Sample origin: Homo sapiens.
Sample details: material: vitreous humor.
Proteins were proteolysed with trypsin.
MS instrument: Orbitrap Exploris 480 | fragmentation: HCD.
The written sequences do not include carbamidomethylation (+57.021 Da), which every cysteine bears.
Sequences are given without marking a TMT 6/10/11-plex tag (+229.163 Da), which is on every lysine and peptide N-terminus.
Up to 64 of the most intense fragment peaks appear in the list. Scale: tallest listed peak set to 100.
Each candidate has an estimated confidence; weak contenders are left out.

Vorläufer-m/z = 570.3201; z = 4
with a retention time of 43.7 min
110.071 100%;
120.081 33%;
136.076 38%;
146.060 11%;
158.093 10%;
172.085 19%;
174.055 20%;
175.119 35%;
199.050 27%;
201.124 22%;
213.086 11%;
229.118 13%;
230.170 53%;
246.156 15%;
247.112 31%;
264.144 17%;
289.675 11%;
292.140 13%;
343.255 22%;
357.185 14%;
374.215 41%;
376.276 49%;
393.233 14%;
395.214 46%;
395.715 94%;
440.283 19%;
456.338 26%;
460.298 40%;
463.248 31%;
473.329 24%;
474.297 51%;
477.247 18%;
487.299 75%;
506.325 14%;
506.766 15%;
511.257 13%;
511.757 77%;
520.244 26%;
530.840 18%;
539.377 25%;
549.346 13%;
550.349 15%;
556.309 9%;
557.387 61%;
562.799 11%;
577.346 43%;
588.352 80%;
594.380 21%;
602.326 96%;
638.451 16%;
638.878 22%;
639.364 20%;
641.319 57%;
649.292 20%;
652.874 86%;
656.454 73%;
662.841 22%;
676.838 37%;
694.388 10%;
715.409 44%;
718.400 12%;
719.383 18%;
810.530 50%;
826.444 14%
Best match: ILTVPGHLDEMQLDIQAR
Confidence in the match: strong
Mods: only the fixed ones
Formula: C97[13C]4H169N26[15N]O30S
Theoretical neutral mass: 2277.2354 Da
Error: +7.0 ppm
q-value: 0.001
Neutral mass: 2277.251 Da
Order taken from the database: P5-G6
Peak annotations:
110.071 immonium H
602.326 y5
652.874 b10 2+
588.352 b9 2+
487.299 y4
656.454 b4
557.387 b3
230.170 intact tag
474.297 b7 2+
810.530 b6
715.409 y6
374.215 y3
175.119 y1
456.338 b2
539.377 b3-H2O
343.255 b1
201.124 internal TV
649.292 internal PGHLDE
530.840 b8 2+
246.156 y2
826.444 y7-NH3
357.185 y3-NH3
292.140 internal PGH
229.118 internal LD
718.400 b11 2+
158.093 y1-NH3